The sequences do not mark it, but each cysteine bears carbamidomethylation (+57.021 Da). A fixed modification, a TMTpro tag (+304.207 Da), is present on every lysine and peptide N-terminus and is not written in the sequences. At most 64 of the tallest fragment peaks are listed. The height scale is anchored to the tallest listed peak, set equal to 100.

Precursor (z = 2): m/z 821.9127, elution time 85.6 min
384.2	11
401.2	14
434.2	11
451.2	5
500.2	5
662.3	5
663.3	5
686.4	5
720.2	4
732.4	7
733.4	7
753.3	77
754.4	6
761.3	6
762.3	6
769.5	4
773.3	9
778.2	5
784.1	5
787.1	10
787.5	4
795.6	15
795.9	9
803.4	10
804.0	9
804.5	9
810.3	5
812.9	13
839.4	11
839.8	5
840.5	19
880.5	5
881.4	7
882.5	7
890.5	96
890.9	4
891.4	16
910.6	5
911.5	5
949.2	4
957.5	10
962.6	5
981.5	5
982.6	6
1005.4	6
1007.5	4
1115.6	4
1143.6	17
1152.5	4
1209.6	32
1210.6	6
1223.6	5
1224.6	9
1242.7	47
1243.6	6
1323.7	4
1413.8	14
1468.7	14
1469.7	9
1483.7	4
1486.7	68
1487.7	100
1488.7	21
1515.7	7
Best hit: EGFDGFWVPER (99%)
Elemental formula: C71[13C]7H108N16[15N]2O21
Error: -0.2 ppm
Matched intensity: 46%
Protein match: Oxidoreductase (KY5_6677, A0A291QJS7)
Neutral mass: 1641.811 Da
Order not shown by the fragments: P9-E10
Ion assignments: 890.5 (y7), 753.3 (b4), 1242.7 (b8), 1209.6 (y10), 1143.6 (b7), 1468.7 (b10), 401.2 (y3), 812.9 (prec-18^2), 434.2 (b1), 384.2 (y3-17), 957.5 (b6), 1469.7 (b10 13C), 1224.6 (b8-18), 1005.4 (y8), 754.4 (b4 13C), 1210.6 (y10 13C), 1243.6 (b8 13C), 500.2 (y4), 810.3 (b5), 686.4 (y5), 1115.6 (a7), 1152.5 (y9)

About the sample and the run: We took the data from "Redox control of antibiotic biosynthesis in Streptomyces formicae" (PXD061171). Species sampled: Streptomyces formicae. The digesting enzyme was trypsin. The peptide ions were fragmented by CID; the mass spectrometer was Orbitrap Eclipse. Fragment m/z values are accurate only to about 0.5.